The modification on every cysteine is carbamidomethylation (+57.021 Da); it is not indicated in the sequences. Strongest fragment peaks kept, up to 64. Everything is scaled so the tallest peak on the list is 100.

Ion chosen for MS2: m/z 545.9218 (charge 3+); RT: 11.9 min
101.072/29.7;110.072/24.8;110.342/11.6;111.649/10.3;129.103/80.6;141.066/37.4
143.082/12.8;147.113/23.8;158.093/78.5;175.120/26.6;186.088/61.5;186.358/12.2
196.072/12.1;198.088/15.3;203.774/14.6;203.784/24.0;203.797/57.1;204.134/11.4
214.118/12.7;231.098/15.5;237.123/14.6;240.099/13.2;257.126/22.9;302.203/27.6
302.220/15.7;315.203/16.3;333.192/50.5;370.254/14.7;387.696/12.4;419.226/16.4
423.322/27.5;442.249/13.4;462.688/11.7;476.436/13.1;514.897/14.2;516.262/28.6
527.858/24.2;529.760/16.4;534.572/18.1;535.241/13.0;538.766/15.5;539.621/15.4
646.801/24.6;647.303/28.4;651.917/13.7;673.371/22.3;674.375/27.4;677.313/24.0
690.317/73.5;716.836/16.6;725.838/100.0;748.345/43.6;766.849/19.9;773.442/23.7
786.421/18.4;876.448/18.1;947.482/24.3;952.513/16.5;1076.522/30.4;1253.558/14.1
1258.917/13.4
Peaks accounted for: [(147.11, "y1"), (204.13, "y2"), (419.23, "y5"), (677.31, "y7"), (748.35, "y8"), (876.45, "y9"), (947.48, "y10"), (1076.52, "y11"), (538.77, "y11++"), (646.80, "y13++"), (690.32, "y14++"), (725.84, "y15++"), (186.09, "b2"), (257.13, "b3"), (129.10, "y1-H2O"), (529.76, "y11-H2O++"), (716.84, "y15-H2O++"), (240.10, "b3-NH3"), (158.09, "a2"), (647.30, "y13++ M+1")]
Peptide call: NAASSEEAKAEETGGGK (confidence 0.99)
PTMs: none | Molecular formula: C64H106N20O30 | Monoisotopic mass: 1634.7384 Da | Mass error: +3.2 ppm | Share of listed intensity explained: 47% | Cleavages seen: 11 of 16 | Observed mass: 1634.744 Da | Order not shown by the fragments: N1-A2, S5-E6, T13-G15

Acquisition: The biological material was derived from Homo sapiens. Experimental condition: strain: NB4; material: cells; extract: neutravidin pulldown of biotinylated proteins; method: BioID, label-free DDA, Q Exactive HF-X. The digesting enzyme was trypsin. Fragment ions were generated by HCD.